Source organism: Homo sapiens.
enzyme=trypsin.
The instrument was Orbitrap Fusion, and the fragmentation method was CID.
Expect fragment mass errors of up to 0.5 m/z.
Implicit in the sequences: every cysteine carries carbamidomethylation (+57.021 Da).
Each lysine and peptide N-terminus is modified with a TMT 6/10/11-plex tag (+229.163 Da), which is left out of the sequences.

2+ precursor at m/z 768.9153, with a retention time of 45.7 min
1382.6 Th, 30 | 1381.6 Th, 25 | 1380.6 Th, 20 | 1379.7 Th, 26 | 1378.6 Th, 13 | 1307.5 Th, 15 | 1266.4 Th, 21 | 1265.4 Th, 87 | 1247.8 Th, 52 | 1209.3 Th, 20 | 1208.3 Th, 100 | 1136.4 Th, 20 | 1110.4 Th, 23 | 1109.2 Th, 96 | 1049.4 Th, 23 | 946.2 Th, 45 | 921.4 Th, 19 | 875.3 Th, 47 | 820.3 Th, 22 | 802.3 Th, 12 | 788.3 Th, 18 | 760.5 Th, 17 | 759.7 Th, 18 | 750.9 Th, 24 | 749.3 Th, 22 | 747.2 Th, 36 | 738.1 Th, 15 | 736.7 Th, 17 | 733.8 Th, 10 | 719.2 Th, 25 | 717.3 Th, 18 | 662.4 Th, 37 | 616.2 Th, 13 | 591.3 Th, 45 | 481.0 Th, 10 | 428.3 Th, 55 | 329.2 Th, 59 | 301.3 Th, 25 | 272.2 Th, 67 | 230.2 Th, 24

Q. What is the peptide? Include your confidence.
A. VVYASATGASEPR
Certainty: 99%

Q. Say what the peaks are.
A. 272.2: y2, 301.3: a1, 329.2: b1, 428.3: b2, 591.3: b3, 616.2: y6, 662.4: b4, 717.3: y7, 749.3: b5, 759.7: parent-H2O++, 788.3: y8, 802.3: b6-H2O, 820.3: b6, 875.3: y9, 921.4: b7, 946.2: y10, 1049.4: b9, 1109.2: y11, 1136.4: b10, 1208.3: y12, 1209.3: y12 M+1, 1265.4: b11, 1266.4: b11 M+1

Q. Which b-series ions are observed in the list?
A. b1, b2, b3, b4, b5, b6, b7, b9, b10 and b11.

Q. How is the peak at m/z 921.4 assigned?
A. The annotation at m/z 921.4 is b7, which stands for the first 7 residues (VVYASAT), charge 1+.